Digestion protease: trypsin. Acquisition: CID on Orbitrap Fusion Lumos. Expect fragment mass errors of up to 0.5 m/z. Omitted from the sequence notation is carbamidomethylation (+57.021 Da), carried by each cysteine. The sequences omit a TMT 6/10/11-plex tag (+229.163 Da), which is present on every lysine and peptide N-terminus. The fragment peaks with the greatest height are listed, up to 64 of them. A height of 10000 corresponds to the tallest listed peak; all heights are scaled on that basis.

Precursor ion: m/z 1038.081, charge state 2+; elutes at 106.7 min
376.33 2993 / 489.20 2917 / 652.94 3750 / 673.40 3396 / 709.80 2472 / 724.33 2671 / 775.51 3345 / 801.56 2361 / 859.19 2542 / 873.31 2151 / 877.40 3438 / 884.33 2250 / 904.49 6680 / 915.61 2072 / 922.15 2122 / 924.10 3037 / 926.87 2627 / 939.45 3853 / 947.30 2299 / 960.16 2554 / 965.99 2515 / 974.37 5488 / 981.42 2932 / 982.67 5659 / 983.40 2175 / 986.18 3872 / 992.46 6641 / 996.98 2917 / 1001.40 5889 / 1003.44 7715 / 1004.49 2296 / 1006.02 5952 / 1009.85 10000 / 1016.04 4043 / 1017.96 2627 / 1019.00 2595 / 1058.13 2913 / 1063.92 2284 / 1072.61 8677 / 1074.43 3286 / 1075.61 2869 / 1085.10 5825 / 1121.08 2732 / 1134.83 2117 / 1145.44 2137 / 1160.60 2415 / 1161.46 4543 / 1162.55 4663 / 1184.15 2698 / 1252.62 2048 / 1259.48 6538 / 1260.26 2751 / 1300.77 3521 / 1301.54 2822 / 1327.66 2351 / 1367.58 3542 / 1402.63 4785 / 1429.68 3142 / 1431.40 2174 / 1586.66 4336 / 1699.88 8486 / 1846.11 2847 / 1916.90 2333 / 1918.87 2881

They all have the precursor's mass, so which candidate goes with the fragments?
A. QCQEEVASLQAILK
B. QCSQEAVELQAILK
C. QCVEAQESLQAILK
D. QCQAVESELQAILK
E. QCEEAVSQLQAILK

QCQEEVASLQAILK, labeled A.

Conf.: near certain
Peaks accounted for:
376.33,y1
489.20,y2
673.40,y4
775.51,b4
801.56,y5
904.49,b5
1003.44,b6
1004.49,b6 M+1
1072.61,y8
1074.43,b7
1161.46,b8
1300.77,y10
1402.63,b10
1429.68,y11
1586.66,b12
1699.88,b13